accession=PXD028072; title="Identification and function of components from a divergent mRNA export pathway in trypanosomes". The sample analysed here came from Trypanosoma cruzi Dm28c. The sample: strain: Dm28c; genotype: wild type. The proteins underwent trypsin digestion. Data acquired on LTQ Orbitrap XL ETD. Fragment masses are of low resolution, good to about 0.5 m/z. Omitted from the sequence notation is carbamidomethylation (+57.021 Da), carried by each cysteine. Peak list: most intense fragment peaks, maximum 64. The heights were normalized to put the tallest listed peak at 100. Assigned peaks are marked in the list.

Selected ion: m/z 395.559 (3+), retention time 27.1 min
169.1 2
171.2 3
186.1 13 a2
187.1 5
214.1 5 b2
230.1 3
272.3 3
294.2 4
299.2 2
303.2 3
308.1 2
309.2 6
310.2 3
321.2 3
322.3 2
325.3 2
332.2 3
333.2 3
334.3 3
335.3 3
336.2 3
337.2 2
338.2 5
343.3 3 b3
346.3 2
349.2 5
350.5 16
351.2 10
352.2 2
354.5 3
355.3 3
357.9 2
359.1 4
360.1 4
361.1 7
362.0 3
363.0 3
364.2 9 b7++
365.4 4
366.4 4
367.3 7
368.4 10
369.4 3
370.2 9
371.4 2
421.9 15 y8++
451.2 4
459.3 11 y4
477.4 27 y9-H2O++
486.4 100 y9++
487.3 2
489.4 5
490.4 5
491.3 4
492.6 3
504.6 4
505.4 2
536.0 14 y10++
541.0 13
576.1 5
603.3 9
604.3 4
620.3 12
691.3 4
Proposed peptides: {"NVEAAIKPNTK": "almost certain"}
Intensity explained: 45%
Cleavages seen: 4 of 10